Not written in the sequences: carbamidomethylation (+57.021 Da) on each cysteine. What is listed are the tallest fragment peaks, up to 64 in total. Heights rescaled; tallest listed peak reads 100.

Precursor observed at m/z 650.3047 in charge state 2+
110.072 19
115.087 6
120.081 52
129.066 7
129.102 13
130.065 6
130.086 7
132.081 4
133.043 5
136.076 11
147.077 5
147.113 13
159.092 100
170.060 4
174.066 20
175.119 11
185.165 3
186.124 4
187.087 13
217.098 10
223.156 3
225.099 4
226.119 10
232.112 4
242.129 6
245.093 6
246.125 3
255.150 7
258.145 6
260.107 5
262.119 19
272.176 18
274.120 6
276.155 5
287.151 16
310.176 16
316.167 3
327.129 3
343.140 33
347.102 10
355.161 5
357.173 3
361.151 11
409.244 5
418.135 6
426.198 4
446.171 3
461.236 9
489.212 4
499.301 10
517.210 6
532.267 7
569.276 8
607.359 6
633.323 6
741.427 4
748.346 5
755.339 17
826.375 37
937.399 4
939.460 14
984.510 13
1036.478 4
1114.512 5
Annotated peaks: int. AG (129.07), y1-H2O (129.10), y1-NH3 (130.09), immonium C(cam) (133.04), immonium Y (136.08), a2 (147.08), y1 (147.11), immonium W (159.09), int. CV-CO (232.11), int. SW-CO (246.13), int. CV (260.11), int. SW (274.12), y2 (310.18), b3-H2O (343.14), int. GEC (347.10), b3 (361.15), y3 (409.24), int. GECV (446.17), y4 (569.28), y6 (755.34), y7 (826.38), y8 (939.46)
Best hit: SSWIAGECVYK (prob. 0.99)
Chemical formula: C58H86N14O18S | Backbone bonds with an ion: 7 of 10 | Measured neutral mass: 1298.595 Da

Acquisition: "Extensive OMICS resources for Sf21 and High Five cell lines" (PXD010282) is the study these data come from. The study covers Spodoptera frugiperda and Trichoplusia ni. The digestion used trypsin. Multiply charged fragments may be listed at their singly charged m/z, since the data were charge-deconvoluted.